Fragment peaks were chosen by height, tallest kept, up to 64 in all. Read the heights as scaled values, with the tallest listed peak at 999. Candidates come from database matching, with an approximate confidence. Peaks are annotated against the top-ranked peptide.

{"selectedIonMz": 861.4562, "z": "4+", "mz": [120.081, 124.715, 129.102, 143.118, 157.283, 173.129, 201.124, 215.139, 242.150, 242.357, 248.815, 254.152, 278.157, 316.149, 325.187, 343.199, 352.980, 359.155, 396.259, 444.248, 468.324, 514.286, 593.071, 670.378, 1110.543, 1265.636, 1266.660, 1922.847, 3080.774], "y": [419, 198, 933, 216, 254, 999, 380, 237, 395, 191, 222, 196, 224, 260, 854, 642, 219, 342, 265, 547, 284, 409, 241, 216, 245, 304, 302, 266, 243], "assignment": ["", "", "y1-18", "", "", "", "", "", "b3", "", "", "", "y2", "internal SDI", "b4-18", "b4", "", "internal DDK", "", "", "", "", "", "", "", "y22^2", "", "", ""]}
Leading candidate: AGITVGVSDIVVLDDKQEILEEAQSKVDNVMK - 60%
Measured neutral mass: 3441.796 Da

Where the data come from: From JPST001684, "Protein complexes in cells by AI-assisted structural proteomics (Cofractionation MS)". The sample was taken from Bacillus subtilis subsp. subtilis str. 168. Recorded for this sample: strain: 168. The digestion used trypsin. The instrument in this experiment was Q Exactive.